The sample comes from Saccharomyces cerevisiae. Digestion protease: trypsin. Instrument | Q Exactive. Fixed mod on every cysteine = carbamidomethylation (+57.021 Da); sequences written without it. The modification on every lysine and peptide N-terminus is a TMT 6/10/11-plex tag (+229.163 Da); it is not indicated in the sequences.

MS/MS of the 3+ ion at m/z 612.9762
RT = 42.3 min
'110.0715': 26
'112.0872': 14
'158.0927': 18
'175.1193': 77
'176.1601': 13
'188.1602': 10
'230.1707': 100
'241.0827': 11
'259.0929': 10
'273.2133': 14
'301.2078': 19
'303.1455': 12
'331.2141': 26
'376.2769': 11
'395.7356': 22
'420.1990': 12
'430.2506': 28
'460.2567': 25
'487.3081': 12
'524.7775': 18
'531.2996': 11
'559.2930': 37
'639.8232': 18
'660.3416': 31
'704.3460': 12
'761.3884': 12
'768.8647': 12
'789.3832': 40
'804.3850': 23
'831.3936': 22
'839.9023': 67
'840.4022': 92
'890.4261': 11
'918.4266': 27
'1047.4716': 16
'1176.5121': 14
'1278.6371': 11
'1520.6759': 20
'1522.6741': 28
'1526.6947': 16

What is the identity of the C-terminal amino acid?
Residue: arginine (R).

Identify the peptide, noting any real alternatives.
AEETEEEEKER
Probability correct: 0.99

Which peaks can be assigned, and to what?
tag ion = 230.1707, y1 = 175.1193, b5 = 789.3832, b3 = 559.2930, b4 = 660.3416, b2 = 430.2506, b6 = 918.4266, y3 2+ = 331.2141, y5 2+ = 460.2567, y4 2+ = 395.7356, b1 = 301.2078, y6 2+ = 524.7775, y8 2+ = 639.8232, y1-NH3 = 158.0927, b7 = 1047.4716, a1 = 273.2133, b8 = 1176.5121, immonium R-NH3 = 112.0872, y9 2+ = 704.3460, a5 = 761.3884, y10 2+ = 768.8647, EK internal = 487.3081, y8 = 1278.6371, a6 = 890.4261, a3 = 531.2996, EE-H2O internal = 241.0827, EE internal = 259.0929

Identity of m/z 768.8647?
The m/z 768.8647 peak is y10 2+, meaning the last 10 residues (EETEEEEKER), charge 2+.